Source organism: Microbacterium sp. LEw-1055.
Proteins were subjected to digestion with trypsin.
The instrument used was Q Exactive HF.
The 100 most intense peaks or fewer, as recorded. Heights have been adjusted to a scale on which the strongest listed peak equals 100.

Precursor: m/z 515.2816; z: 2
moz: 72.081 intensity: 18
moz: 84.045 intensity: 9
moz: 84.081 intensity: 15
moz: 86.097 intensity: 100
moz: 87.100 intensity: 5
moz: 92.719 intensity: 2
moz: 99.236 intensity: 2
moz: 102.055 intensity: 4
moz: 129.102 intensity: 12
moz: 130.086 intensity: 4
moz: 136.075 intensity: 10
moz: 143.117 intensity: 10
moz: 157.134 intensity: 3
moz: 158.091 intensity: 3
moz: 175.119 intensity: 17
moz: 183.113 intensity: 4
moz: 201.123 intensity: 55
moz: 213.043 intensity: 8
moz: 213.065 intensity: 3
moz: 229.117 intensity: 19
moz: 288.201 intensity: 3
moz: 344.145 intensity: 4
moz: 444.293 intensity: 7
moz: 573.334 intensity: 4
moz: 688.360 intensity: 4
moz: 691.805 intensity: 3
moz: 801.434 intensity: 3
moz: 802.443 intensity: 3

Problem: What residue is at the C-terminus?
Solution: Arginine [R].

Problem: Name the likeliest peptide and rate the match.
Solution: DLLDEGVIR
Confidence: confident

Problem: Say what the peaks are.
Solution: 72.08 immonium V; 84.05 immonium E-H2O; 86.10 immonium L/I; 87.10 immonium L/I iso1; 102.06 immonium E; 158.09 y1-NH3; 175.12 y1; 201.12 a2; 229.12 b2; 288.20 y2; 444.29 y4; 573.33 y5; 688.36 y6; 801.43 y7; 802.44 y7 iso1

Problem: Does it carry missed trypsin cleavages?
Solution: Zero missed sites.

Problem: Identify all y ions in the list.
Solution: y1, y2, y4, y5, y6 and y7.

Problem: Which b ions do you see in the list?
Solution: b2.